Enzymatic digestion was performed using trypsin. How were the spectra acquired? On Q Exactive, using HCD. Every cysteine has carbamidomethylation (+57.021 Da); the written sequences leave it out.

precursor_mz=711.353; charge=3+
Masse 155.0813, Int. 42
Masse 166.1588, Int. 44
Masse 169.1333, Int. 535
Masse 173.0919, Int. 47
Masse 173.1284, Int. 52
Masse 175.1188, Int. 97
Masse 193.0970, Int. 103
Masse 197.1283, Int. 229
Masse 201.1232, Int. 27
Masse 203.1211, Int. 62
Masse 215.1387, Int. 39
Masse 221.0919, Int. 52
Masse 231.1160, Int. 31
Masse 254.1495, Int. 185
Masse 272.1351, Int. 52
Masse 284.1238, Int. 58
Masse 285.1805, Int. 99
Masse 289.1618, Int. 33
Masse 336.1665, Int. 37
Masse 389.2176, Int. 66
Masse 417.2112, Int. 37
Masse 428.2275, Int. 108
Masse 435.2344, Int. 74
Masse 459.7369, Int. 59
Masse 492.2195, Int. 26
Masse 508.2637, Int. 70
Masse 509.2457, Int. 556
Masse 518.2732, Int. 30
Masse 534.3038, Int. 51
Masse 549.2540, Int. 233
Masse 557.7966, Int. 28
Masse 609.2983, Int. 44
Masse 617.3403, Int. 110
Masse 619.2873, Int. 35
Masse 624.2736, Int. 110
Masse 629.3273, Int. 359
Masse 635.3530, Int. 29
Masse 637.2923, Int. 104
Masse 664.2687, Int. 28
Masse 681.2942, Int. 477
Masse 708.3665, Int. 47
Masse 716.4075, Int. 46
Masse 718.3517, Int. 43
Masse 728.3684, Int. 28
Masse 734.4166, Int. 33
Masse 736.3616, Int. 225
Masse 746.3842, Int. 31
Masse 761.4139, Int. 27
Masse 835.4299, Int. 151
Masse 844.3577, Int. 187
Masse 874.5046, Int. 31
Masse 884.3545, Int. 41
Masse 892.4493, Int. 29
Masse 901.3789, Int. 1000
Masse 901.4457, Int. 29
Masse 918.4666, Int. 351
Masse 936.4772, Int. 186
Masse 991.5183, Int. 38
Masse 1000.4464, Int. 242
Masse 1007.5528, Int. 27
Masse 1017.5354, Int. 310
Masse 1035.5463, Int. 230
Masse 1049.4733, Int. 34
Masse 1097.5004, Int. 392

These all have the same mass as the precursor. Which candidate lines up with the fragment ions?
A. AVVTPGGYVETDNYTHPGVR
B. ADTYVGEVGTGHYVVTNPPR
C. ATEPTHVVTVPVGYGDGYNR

C, sequence ATEPTHVVTVPVGYGDGYNR.

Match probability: 99%
Fragment annotation: [(155.0813, "b2-H2O"), (169.1333, "internal VP-CO"), (173.0919, "b2"), (173.1284, "internal VT-CO"), (175.1188, "y1"), (193.0970, "internal GY-CO"), (197.1283, "internal VP"), (201.1232, "internal VT"), (221.0919, "internal GY"), (254.1495, "internal PVG"), (272.1351, "y2-NH3"), (284.1238, "b3-H2O"), (289.1618, "y2"), (336.1665, "internal PTH"), (417.2112, "internal PVGY"), (435.2344, "internal PTHV"), (459.7369, "b9-H2O++"), (492.2195, "y4-NH3"), (509.2457, "y4"), (518.2732, "b10++"), (534.3038, "internal PTHVV"), (549.2540, "y10++"), (557.7966, "b11-H2O++"), (609.2983, "a6"), (619.2873, "b6-H2O"), (624.2736, "y5"), (635.3530, "internal PTHVVT"), (637.2923, "b6"), (664.2687, "y6-NH3"), (681.2942, "y6"), (708.3665, "a7"), (718.3517, "b7-H2O"), (736.3616, "b7"), (835.4299, "b8"), (844.3577, "y7"), (884.3545, "y8-NH3"), (901.3789, "y8"), (918.4666, "b9-H2O"), (936.4772, "b9"), (1000.4464, "y9"), (1007.5528, "a10"), (1017.5354, "b10-H2O"), (1035.5463, "b10"), (1097.5004, "y10")]